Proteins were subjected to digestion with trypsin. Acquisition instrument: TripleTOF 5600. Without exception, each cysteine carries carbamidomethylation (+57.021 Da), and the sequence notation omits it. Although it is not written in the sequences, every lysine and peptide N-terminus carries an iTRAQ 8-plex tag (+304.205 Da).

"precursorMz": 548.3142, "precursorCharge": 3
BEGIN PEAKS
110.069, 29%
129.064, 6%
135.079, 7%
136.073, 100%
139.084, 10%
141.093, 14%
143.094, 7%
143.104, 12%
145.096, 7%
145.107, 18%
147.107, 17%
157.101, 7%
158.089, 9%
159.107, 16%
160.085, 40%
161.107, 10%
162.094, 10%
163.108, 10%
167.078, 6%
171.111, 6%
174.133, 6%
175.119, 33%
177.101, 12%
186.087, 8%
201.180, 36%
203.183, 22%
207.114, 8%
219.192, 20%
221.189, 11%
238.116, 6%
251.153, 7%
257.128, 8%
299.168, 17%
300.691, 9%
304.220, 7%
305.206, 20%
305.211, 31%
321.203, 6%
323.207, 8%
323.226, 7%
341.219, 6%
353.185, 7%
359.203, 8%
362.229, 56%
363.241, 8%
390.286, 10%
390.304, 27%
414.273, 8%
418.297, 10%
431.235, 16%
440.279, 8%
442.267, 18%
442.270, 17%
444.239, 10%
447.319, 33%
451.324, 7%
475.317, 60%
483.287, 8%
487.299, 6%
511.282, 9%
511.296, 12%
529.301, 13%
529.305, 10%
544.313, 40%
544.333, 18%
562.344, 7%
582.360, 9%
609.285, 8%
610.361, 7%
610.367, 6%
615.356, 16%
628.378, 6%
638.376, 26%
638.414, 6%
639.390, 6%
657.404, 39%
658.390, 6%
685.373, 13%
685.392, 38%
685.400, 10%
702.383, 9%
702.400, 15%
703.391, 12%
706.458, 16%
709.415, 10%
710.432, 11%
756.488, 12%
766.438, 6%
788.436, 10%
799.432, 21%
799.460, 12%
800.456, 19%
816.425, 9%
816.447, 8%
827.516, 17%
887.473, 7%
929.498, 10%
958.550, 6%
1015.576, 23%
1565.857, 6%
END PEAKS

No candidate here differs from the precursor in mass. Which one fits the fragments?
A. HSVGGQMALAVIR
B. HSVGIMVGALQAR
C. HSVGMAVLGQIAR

Choice C, HSVGMAVLGQIAR. Count the b and y ions that match: 7 for A, 9 for B and 14 for C.

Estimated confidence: secure, 99%
Fragment assignments: imm H = 110.07, y(1)-NH3 = 158.09, y(1) = 175.12, intact tag = 305.21, internal AVLG = 341.22, a(1) = 414.27, b(1) = 442.27, b(6)^2+ = 444.24, y(4) = 487.30, b(2)-H2O = 511.30, b(2) = 529.31, y(5) = 544.31, b(3)-H2O = 610.36, b(3) = 628.38, y(6) = 657.40, b(4) = 685.39, a(5) = 788.44, b(5) = 816.43, y(8) = 827.52, b(6) = 887.47, y(9) = 958.55, y(10) = 1015.58